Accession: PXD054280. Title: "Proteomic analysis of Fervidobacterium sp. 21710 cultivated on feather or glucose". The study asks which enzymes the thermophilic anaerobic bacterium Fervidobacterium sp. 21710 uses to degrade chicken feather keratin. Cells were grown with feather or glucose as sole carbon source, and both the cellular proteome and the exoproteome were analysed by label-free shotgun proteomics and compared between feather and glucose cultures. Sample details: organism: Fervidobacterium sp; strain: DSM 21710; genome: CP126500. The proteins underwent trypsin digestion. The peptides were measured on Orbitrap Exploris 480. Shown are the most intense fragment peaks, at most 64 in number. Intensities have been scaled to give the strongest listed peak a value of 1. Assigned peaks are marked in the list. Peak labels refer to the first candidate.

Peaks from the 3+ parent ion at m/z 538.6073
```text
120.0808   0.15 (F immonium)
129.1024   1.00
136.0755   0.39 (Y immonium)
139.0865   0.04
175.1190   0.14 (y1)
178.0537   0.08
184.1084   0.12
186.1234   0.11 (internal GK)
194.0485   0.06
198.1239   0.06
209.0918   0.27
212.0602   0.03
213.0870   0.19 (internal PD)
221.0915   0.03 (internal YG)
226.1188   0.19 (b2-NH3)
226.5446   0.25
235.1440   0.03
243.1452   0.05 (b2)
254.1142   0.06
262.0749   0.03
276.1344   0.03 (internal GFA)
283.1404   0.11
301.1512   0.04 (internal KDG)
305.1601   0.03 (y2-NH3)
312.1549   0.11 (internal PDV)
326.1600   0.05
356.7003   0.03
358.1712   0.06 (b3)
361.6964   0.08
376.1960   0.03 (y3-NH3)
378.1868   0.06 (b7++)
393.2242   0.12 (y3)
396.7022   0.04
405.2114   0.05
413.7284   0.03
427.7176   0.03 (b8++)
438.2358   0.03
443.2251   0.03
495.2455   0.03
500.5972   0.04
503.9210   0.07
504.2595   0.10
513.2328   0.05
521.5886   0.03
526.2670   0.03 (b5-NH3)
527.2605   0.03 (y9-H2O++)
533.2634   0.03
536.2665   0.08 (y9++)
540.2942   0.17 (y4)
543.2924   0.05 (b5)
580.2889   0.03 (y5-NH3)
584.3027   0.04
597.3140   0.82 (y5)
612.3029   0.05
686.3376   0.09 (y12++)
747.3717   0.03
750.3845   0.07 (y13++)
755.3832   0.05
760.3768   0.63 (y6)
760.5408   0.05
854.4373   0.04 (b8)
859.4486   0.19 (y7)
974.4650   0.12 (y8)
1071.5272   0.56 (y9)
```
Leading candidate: NKDGKPDVYGFAFR 0.99
Calculated monoisotopic mass: 1612.7998 Da; Matched intensity: 60%; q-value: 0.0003; Observed mass: 1612.800 Da